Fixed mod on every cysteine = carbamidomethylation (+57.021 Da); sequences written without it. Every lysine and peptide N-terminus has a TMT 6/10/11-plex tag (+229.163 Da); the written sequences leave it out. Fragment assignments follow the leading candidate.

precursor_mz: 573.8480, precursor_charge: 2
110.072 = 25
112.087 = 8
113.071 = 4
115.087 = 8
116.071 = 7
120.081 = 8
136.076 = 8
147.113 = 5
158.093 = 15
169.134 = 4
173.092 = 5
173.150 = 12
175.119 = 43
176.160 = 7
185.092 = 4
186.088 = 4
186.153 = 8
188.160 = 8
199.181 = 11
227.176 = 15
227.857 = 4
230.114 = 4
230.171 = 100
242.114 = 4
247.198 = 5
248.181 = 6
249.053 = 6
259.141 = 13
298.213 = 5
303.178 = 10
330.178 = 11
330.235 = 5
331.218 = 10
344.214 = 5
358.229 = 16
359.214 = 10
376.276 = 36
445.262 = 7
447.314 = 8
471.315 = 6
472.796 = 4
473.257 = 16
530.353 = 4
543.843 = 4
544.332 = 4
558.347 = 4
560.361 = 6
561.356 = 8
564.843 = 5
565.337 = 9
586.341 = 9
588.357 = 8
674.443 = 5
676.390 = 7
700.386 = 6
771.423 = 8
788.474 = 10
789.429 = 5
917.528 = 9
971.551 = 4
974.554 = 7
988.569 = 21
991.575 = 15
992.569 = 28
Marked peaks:
y1 +K 376.28
y3 +AN 561.36
y4 +L 674.44
b2 +AG 358.23
b3 +D 473.26
b4 +L 586.34
b6 +AN 771.42
y3-NH3 544.33
a2 330.24
a3 445.26
a4 558.35
precursor-H2O++ 564.84
precursor-NH3++ 565.34
cleaved tag 230.17
Interpretation: AGDLANK (0.70); else AGDLNAK (0.15); else other (0.15)
The peaks leave doubt about the order of one residue pair.

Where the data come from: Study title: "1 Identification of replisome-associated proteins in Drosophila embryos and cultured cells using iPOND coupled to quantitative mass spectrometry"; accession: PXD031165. Material from Drosophila melanogaster was analysed. The sample: extract: iPOND streptavidin pull-down of EdU-labelled nascent chromatin; multiplexed conditions: EdU pulse and thymidine chase replicates. Protease for the digest: trypsin. Fragmentation method: HCD.